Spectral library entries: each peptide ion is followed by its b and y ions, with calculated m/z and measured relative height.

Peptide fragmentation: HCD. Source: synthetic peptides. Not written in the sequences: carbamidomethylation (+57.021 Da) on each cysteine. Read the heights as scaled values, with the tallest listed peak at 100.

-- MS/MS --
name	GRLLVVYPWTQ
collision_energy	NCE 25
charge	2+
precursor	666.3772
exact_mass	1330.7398
(147.076, 25) <y1>
(214.130, 1) <b2>
(248.124, 50) <y2>
(319.721, 1) <b6^2>
(327.214, 1) <b3>
(401.253, 3) <b7^2>
(434.203, 3) <y3>
(440.298, 4) <b4>
(449.779, 9) <b8^2>
(531.256, 66) <y4>
(539.366, 12) <b5>
(542.819, 4) <b9^2>
(593.343, 14) <b10^2>
(638.435, 45) <b6>
(694.320, 32) <y5>
(793.388, 2) <y6>
(801.498, 100) <b7>
(892.456, 1) <y7>
(898.551, 2) <b8>
(1084.630, 43) <b9>
(1185.678, 26) <b10>

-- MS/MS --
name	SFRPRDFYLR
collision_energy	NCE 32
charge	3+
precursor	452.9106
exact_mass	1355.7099
(175.119, 45) <y1>
(196.108, 2) <b3^2>
(226.137, 1) <y3^2>
(235.108, 13) <b2>
(288.203, 19) <y2>
(299.671, 1) <y4^2>
(322.685, 12) <b5^2>
(380.198, 59) <b6^2>
(391.209, 16) <b3>
(435.235, 4) <y6^2>
(451.266, 33) <y3>
(453.733, 18) <b7^2>
(483.761, 100) <y7^2>
(488.262, 1) <b4>
(535.264, 38) <b8^2>
(561.812, 2) <y8^2>
(591.806, 17) <b9^2>
(598.335, 38) <y4>
(713.362, 13) <y5>
(1069.521, 1) <b8>

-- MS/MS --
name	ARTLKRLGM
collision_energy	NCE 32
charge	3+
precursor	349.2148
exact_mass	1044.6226
(150.058, 67) <y1>
(207.080, 12) <y2>
(228.146, 48) <b2>
(302.684, 7) <y5^2>
(329.193, 81) <b3>
(363.740, 83) <b6^2>
(420.282, 7) <b7^2>
(442.277, 27) <b4>
(448.793, 68) <b8^2>
(476.265, 77) <y4>
(487.800, 7) <y8^2>
(570.372, 19) <b5>
(604.360, 100) <y5>
(717.444, 5) <y6>

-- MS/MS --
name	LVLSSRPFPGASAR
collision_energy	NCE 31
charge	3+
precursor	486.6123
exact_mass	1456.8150
(175.119, 4) <y1>
(213.160, 11) <b2>
(246.156, 1) <y2>
(279.653, 1) <y6^2>
(326.244, 1) <b3>
(328.708, 1) <b6^2>
(333.188, 1) <y3>
(401.714, 1) <y8^2>
(404.225, 1) <y4>
(461.247, 2) <y5>
(479.764, 1) <y9^2>
(499.295, 1) <b9^2>
(523.281, 6) <y10^2>
(527.806, 1) <b10^2>
(558.299, 4) <y6>
(563.324, 1) <b11^2>
(566.797, 24) <y11^2>
(623.339, 100) <y12^2>
(656.409, 1) <b6>
(672.873, 13) <y13^2>
(802.421, 5) <y8>
(900.530, 1) <b8>
(997.583, 1) <b9>

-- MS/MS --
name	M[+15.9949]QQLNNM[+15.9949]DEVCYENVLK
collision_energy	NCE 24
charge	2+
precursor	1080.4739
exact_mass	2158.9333
(147.113, 11) <y1>
(260.197, 43) <y2>
(276.101, 56) <b2>
(359.265, 14) <y3>
(404.160, 80) <b3>
(473.308, 38) <y4>
(517.244, 52) <b4>
(602.351, 36) <y5>
(631.287, 28) <b5>
(745.330, 13) <b6>
(765.414, 33) <y6>
(822.356, 5) <y13^2>
(892.365, 12) <b7>
(925.445, 100) <y7>
(942.927, 45) <y15^2>
(1024.513, 36) <y8>
(1136.435, 11) <b9>
(1153.556, 25) <y9>
(1235.503, 25) <b10>
(1268.583, 43) <y10>
(1395.534, 10) <b11>
(1415.618, 25) <y11>
(1529.661, 49) <y12>
(1558.597, 2) <b12>
(1643.704, 65) <y13>
(1687.640, 8) <b13>
(1756.788, 31) <y14>
(1884.847, 9) <y15>
(1900.751, 6) <b15>

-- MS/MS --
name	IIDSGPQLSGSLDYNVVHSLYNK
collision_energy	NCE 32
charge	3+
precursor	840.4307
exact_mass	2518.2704
(147.113, 16) <y1>
(227.175, 87) <b2>
(261.156, 39) <y2>
(342.202, 40) <b3>
(381.201, 8) <y6^2>
(424.219, 42) <y3>
(429.234, 8) <b4>
(430.735, 3) <y7^2>
(486.256, 8) <b5>
(537.303, 28) <y4>
(618.822, 19) <y10^2>
(624.335, 64) <y5>
(676.336, 8) <y11^2>
(711.367, 15) <b7>
(732.878, 4) <y12^2>
(761.394, 100) <y6>
(776.394, 8) <y13^2>
(804.904, 21) <y14^2>
(824.451, 8) <b8>
(848.420, 66) <y15^2>
(860.462, 59) <y7>
(904.963, 31) <y16^2>
(959.531, 20) <y8>
(968.992, 3) <y17^2>
(1017.518, 53) <y18^2>
(1046.029, 22) <y19^2>
(1055.537, 3) <b11>
(1073.574, 35) <y9>
(1089.545, 25) <y20^2>
(1130.068, 3) <b21^2>
(1147.058, 43) <y21^2>
(1203.600, 8) <y22^2>
(1236.637, 36) <y10>
(1283.648, 3) <b13>
(1351.664, 36) <y11>
(1464.748, 12) <y12>
(1551.780, 10) <y13>
(1608.802, 28) <y14>
(1695.834, 28) <y15>
(1808.918, 9) <y16>